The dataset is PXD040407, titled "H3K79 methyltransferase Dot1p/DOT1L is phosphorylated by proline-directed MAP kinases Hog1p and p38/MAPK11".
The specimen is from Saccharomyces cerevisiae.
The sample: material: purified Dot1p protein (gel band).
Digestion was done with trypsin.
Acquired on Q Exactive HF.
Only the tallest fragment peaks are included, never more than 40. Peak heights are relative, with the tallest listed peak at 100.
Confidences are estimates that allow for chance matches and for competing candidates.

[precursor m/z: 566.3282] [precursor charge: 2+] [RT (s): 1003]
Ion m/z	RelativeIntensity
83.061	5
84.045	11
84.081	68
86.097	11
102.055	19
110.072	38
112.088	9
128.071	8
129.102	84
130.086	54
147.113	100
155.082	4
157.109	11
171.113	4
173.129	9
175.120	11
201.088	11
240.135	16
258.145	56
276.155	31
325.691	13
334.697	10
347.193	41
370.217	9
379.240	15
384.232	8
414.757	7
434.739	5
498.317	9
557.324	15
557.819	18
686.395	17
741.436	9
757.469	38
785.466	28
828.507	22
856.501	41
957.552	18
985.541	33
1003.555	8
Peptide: RKVNSTVAEK (firm)
Mods: none | Chemical formula: C47H86N16O16 | Precursor error: +1.0 ppm | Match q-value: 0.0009 | Source protein: Protein SSD1 (SSD1, P24276) | Residues: 888-897 | Protein's organism: Saccharomyces cerevisiae | Precursor neutral mass: 1130.642 Da
Labelled peaks: 84.045 (immonium E-H2O), 84.081 (immonium K-NH3), 102.055 (immonium E), 112.088 (immonium R-NH3), 129.102 (y1-H2O), 130.086 (y1-NH3), 147.113 (y1), 171.113 (VA internal), 201.088 (AE internal), 258.145 (y2-H2O), 276.155 (y2), 334.697 (b6-H2O++), 347.193 (y3), 384.232 (b7-H2O++), 498.317 (b4), 557.324 (parent-H2O++), 557.819 (parent-NH3++), 686.395 (b6), 757.469 (a7), 785.466 (b7), 828.507 (a8), 856.501 (b8), 957.552 (a9), 985.541 (b9)